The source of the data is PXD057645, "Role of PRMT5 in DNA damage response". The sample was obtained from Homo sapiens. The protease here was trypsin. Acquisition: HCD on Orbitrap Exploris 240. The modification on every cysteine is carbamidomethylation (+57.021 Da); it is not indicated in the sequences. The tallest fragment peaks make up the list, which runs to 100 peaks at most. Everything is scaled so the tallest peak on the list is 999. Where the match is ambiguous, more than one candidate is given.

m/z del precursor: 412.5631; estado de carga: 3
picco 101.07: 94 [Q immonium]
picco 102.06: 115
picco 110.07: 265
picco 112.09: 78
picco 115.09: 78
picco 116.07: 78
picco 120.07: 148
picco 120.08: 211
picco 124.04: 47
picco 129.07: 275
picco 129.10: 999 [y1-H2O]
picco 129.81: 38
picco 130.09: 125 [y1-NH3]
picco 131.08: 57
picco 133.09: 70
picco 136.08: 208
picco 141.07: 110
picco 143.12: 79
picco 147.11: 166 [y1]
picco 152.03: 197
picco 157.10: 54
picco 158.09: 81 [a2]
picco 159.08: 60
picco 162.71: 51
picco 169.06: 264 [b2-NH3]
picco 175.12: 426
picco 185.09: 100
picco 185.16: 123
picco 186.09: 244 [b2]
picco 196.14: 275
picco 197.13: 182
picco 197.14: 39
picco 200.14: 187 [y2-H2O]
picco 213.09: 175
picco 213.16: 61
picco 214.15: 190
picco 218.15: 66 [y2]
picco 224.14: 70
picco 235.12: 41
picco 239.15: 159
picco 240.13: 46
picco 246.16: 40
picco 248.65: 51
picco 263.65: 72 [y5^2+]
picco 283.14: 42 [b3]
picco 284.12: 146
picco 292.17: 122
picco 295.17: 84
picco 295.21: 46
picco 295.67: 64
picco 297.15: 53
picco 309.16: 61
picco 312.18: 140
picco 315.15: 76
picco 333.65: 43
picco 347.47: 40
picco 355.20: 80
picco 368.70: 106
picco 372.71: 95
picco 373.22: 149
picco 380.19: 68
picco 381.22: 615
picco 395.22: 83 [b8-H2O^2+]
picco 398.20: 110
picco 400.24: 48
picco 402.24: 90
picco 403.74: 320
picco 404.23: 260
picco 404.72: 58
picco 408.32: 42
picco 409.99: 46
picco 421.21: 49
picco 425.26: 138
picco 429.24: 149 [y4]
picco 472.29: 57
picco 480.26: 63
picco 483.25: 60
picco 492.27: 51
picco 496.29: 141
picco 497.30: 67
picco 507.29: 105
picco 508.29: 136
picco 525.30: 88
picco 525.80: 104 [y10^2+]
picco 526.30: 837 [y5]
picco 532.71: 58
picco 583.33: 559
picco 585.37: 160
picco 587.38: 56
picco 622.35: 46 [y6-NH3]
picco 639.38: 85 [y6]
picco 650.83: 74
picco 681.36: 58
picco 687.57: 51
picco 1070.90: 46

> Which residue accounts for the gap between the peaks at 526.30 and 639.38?
Between the peaks lies a gap of 113.08, matching leucine or isoleucine (L/I), for which the residue mass is 113.08.

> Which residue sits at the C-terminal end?
Lysine [K].

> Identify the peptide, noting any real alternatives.
- GQPDAKIPPNAK, probability 0.99

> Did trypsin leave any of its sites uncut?
1: after K6.

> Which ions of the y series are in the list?
y1, y2, y4, y5, y6 and y10.